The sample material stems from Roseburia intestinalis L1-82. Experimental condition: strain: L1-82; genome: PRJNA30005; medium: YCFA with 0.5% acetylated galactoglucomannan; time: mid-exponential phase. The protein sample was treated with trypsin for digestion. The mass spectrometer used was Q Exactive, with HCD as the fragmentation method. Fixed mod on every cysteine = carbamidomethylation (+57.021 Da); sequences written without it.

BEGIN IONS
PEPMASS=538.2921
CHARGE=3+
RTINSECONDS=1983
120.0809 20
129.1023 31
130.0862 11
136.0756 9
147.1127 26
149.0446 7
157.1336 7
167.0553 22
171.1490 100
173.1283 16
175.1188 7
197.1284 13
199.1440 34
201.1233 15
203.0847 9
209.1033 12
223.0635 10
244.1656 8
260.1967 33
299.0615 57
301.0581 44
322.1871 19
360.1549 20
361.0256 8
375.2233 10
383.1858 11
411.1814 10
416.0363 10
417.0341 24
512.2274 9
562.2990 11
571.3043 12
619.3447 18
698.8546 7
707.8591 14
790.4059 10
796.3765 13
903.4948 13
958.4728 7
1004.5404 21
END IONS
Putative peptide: VVMAAHTLGNPFDLK - confident
Mods: none; Calculated mass: 1611.8443 Da; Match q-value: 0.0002; Source protein: DegT/DnrJ/EryC1/StrS aminotransferase family protein (colD, C7G9D8); Protein's organism: Roseburia intestinalis; Neutral mass: 1611.854 Da
Labelled peaks: 147.1127 y1; 260.1967 y2; 375.2233 y3; 619.3447 y5; 790.4059 y7; 903.4948 y8; 1004.5404 y9; 571.3043 y10++; 707.8591 y13++; 199.1440 b2; 129.1023 y1-H2O; 130.0862 y1-NH3; 562.2990 y10-H2O++; 698.8546 y13-H2O++; 171.1490 a2; 203.0847 internal MA; 209.1033 internal AH; 360.1549 internal PFD; 411.1814 internal MAAH; 120.0809 imm. F